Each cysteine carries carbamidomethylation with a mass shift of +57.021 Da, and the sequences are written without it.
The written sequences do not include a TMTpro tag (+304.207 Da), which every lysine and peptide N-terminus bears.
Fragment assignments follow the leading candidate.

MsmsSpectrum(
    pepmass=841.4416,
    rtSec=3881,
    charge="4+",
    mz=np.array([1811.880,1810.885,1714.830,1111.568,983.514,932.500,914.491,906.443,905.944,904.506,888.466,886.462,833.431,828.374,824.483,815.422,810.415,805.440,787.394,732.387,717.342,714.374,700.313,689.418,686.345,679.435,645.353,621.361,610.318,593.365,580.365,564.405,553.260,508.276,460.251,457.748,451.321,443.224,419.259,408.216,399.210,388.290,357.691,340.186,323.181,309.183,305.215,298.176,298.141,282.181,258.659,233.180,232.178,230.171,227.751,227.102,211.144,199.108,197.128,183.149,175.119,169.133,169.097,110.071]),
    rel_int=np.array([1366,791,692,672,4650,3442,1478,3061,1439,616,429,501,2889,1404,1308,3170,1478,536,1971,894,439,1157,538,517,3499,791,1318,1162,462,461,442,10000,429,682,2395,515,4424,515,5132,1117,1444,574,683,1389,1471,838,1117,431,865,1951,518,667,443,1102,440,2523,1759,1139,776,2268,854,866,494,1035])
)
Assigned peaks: 175.119 = y1 | 282.181 = internal-PIA | 298.141 = internal-APE | 298.176 = internal-TVP | 305.215 = tag ion | 340.186 = internal-PEL | 419.259 = b1 | 443.224 = y4-NH3 | 460.251 = y4 | 508.276 = internal-PIAPE | 621.361 = internal-PIAPEL | 645.353 = b3 | 686.345 = y6 | 714.374 = b4-H2O | 732.387 = b4 | 787.394 = y7 | 805.440 = a5 | 815.422 = b5-H2O | 833.431 = b5 | 886.462 = y8 | 904.506 = a6 | 905.944 = y17++ | 906.443 = y17++ M+1 | 914.491 = b6-H2O | 932.500 = b6 | 983.514 = y9 | 1111.568 = y10 | 1810.885 = y17 | 1811.880 = y17 M+1
Rank 1: NPESTVPIAPELPPSTSTEQPVTPEPTSR
Certainty: very likely
Next best: none
Mods: only the fixed ones | Chemical formula: C140[13C]7H237N35[15N]2O52 | Calculated mass: 3361.7214 Da | Mass error: +4.7 ppm | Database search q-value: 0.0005 | From protein: Mediator of DNA damage checkpoint protein 1 (MDC1, Q14676) | Species: Homo sapiens

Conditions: Taxonomy: Homo sapiens. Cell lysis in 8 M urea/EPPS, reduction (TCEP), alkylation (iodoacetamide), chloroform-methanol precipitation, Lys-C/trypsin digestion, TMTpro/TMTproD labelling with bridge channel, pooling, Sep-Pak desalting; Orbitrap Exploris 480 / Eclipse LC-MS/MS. Experimental condition: material: cells. Enzymatic digestion was performed using trypsin. Acquired with HCD fragmentation.